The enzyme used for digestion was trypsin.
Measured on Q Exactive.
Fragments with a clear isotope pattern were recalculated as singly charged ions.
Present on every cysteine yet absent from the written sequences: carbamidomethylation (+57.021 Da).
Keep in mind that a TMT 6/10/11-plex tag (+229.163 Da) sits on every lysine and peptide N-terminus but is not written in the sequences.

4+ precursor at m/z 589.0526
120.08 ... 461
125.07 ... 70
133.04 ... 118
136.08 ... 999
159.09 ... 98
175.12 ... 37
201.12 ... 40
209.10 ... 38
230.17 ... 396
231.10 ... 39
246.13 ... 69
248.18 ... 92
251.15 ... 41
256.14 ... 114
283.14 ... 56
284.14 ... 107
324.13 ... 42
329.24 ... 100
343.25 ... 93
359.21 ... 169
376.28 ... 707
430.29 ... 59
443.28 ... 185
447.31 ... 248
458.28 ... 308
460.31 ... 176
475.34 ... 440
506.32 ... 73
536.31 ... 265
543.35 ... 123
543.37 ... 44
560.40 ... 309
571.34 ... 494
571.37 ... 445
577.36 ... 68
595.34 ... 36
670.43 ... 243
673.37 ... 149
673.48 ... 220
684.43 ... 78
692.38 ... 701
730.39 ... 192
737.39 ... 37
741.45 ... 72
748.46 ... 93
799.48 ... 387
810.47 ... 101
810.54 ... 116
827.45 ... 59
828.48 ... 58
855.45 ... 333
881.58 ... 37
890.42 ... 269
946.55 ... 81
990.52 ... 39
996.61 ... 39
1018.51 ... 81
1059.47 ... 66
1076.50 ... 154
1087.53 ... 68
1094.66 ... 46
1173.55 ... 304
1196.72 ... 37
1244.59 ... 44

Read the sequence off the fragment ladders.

Precursor (4+) at m/z 589.0526: neutral mass 2352.181 Da.

The y series goes from the C-terminus, and its starting value is water plus a proton (19.018):
y1 376.28: +357.26 = K(+229.16)
y2 536.31: +160.03 = C(+57.02)
y3 673.37: +137.06 = H
y4 730.39: +57.02 = G
y5 890.42: +160.03 = C(+57.02)
y6 1076.50: +186.08 = W
y7 1173.55: +97.05 = P
y8 1244.59: +71.04 = A
What is left from the last y ion to MH+: 1108.60 = an unresolved gap

We read the b series from the N-terminus, starting from a proton (1.007):
b1 359.21: +358.20 = E with the terminal +229.16
b2 458.28: +99.07 = V
b3 571.37: +113.09 = L/I
b4 670.43: +99.06 = V
b5 799.48: +129.05 = E
b6 946.55: +147.07 = F

Joining the ladders at b 946.55 and y 1244.59: 163.06 = Y

The matching sequence is EVLVEFYAPWCGHCK, which has a calculated mass of 2352.180 Da. The steps do not tell L from I, so the letters chosen there are not shown by the ladders.

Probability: 0.99
Ions assigned: [(136.08, "imm(Y)"), (376.28, "y1"), (120.08, "imm(F)"), (571.37, "b3"), (230.17, "intact tag"), (799.48, "b5"), (458.28, "b2"), (1173.55, "y7"), (890.42, "y5"), (536.31, "y2"), (670.43, "b4"), (730.39, "y4"), (359.21, "b1"), (1076.50, "y6"), (673.37, "y3"), (133.04, "imm(C(cam))"), (256.14, "int(PW-28)"), (284.14, "int(PW)"), (159.09, "imm(W)"), (946.55, "b6"), (1059.47, "y6-17"), (430.29, "a2"), (1244.59, "y8"), (543.37, "a3")]